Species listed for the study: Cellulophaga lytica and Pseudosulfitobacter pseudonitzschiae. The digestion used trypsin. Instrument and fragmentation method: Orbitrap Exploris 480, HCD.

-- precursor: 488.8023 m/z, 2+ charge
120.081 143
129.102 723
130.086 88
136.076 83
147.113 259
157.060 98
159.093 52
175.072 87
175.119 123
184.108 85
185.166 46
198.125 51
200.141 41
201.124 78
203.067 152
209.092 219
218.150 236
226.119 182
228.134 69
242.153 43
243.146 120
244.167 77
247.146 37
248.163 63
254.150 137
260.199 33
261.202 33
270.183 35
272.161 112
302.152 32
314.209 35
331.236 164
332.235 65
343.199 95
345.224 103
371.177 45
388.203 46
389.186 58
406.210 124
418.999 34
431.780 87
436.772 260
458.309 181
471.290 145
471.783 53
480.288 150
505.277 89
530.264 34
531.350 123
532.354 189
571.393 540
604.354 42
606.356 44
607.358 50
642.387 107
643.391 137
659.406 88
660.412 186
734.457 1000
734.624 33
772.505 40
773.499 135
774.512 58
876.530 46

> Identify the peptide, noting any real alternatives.
NKYLIGLR
Estimated confidence: 0.99
Alternative assignments: nothing close

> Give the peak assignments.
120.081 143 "?"
129.102 723 "?"
130.086 88 "?"
136.076 83 "imm(Y)"
147.113 259 "?"
157.060 98 "?"
159.093 52 "?"
175.072 87 "?"
175.119 123 "y1"
184.108 85 "?"
185.166 46 "?"
198.125 51 "?"
200.141 41 "?"
201.124 78 "?"
203.067 152 "?"
209.092 219 "?"
218.150 236 "?"
226.119 182 "b2-NH3"
228.134 69 "?"
242.153 43 "?"
243.146 120 "b2"
244.167 77 "?"
247.146 37 "?"
248.163 63 "?"
254.150 137 "?"
260.199 33 "?"
261.202 33 "?"
270.183 35 "?"
272.161 112 "?"
302.152 32 "?"
314.209 35 "?"
331.236 164 "?"
332.235 65 "?"
343.199 95 "?"
345.224 103 "y3"
371.177 45 "?"
388.203 46 "b3-H2O"
389.186 58 "b3-NH3"
406.210 124 "b3"
418.999 34 "?"
431.780 87 "y7++"
436.772 260 "?"
458.309 181 "y4"
471.290 145 "?"
471.783 53 "?"
480.288 150 "precursor-NH3++"
505.277 89 "?"
530.264 34 "?"
531.350 123 "?"
532.354 189 "?"
571.393 540 "y5"
604.354 42 "?"
606.356 44 "?"
607.358 50 "?"
642.387 107 "?"
643.391 137 "?"
659.406 88 "?"
660.412 186 "?"
734.457 1000 "y6"
734.624 33 "?"
772.505 40 "?"
773.499 135 "?"
774.512 58 "?"
876.530 46 "?"

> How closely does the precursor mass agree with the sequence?
Theoretical m/z 488.8006; mass error +3.6 ppm.

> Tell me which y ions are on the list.
y1, y3, y4, y5, y6 and y7.